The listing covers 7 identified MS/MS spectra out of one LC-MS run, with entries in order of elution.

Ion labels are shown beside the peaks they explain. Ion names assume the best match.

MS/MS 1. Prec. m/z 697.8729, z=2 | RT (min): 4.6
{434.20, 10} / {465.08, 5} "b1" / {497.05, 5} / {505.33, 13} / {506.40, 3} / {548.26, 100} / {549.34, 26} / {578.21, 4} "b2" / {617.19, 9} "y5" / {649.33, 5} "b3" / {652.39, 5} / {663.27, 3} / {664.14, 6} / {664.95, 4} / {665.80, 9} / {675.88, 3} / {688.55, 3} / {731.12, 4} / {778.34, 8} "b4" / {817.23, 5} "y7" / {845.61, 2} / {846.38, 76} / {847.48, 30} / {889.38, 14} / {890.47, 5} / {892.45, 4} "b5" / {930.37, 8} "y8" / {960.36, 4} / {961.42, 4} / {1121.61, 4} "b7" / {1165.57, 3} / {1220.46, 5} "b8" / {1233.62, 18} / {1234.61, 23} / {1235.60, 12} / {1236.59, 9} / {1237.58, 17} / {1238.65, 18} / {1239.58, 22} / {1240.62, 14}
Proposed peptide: [iTRAQ8plex]-C[Carbamidomethyl]IAENTQVR
Assignment confidence: 90%

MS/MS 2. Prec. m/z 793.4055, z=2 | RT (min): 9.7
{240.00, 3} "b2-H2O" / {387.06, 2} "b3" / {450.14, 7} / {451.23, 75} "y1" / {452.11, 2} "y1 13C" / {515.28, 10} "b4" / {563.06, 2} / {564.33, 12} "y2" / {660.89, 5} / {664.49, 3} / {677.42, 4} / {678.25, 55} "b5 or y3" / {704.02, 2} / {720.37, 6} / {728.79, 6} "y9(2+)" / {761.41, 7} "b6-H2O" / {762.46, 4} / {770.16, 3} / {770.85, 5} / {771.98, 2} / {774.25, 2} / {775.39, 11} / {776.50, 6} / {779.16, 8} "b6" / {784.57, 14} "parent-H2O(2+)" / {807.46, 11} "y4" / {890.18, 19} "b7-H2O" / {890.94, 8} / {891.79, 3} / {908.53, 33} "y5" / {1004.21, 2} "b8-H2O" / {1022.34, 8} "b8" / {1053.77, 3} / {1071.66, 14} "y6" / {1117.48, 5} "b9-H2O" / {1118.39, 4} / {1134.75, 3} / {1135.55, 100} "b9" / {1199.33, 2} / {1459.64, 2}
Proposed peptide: [Acetyl]-SQEQYTENLK[iTRAQ8plex]
Assignment confidence: 99%

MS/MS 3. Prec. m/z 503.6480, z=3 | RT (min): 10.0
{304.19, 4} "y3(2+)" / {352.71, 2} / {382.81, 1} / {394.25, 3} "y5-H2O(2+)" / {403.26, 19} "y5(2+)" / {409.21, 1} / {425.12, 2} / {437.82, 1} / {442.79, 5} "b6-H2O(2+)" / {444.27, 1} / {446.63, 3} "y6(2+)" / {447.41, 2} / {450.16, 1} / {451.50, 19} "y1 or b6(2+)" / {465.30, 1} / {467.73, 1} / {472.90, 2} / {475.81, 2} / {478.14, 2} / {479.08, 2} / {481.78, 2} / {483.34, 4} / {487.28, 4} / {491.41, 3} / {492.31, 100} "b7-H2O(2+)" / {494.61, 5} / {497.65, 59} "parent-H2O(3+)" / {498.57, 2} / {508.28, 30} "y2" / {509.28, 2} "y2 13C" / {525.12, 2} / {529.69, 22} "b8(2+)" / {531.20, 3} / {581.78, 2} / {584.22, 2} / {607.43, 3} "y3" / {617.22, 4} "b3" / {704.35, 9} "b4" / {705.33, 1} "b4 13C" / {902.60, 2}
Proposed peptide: [iTRAQ8plex]-LAQSPTVGK[iTRAQ8plex]
Assignment confidence: 95%

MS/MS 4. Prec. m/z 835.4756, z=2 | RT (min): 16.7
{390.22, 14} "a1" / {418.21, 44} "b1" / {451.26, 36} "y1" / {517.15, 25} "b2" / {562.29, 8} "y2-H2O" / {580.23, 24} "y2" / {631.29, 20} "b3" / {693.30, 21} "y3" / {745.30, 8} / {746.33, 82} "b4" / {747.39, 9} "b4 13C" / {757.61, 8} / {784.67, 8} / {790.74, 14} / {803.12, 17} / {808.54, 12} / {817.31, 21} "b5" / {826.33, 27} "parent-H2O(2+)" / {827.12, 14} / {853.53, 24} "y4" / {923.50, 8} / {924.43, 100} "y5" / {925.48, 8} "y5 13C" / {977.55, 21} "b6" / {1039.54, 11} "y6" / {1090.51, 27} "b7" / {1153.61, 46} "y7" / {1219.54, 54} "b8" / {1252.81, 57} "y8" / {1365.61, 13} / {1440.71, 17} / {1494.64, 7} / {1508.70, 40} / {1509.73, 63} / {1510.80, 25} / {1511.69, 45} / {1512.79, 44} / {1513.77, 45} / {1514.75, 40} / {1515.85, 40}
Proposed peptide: [iTRAQ8plex]-LVNDAC[Carbamidomethyl]IEK[iTRAQ8plex]
Assignment confidence: 99%

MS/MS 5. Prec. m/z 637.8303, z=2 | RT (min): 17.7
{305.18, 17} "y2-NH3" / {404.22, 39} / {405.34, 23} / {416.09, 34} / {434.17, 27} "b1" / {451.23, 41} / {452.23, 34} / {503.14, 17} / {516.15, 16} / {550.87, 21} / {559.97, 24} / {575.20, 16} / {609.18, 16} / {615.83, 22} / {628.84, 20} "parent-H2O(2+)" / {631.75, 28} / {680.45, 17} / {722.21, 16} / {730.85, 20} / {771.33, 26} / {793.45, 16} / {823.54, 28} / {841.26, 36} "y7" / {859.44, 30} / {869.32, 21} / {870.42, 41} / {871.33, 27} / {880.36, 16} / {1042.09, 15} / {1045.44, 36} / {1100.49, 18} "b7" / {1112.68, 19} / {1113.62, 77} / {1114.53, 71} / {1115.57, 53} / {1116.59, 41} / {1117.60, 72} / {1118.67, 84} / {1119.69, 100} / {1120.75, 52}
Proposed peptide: [iTRAQ8plex]-EGPSFMFR
Assignment confidence: 90%

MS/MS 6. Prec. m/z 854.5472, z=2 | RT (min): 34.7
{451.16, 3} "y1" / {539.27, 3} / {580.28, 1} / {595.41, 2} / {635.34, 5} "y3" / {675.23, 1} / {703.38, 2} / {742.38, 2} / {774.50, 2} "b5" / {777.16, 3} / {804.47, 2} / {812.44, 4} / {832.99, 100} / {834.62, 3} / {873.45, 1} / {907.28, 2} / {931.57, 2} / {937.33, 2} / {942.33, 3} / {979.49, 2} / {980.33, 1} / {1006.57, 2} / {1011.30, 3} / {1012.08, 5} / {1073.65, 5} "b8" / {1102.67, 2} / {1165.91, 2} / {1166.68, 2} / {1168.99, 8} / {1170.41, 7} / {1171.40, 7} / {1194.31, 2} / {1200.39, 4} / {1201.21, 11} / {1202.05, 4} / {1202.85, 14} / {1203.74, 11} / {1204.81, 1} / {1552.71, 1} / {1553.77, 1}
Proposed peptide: [iTRAQ8plex]-GSILVSVIPSK[iTRAQ8plex]
Assignment confidence: 90%

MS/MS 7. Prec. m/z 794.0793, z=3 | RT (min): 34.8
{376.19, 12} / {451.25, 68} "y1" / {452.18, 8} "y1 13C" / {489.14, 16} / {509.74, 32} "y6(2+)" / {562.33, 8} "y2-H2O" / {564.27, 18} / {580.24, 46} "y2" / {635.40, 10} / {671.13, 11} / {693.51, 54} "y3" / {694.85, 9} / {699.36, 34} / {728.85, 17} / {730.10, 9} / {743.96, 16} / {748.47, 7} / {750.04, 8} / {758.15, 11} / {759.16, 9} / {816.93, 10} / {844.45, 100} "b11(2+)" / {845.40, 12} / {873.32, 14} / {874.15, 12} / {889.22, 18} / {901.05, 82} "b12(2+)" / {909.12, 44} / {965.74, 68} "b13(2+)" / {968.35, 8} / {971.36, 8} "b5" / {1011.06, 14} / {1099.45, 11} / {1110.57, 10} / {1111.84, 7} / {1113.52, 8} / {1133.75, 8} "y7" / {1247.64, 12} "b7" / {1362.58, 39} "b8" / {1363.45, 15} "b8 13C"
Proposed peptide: [iTRAQ8plex]-TC[Carbamidomethyl]IYEFEDPEVLEK[iTRAQ8plex]
Assignment confidence: 90%

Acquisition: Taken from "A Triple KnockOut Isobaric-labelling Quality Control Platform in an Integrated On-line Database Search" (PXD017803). Species: Saccharomyces cerevisiae. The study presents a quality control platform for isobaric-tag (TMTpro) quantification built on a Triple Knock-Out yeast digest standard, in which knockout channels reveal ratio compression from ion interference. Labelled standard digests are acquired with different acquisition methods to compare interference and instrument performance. Digestion of the proteins employed trypsin. Fragmentation: CID. Fragments were measured at unit resolution, so match them within 0.5 m/z.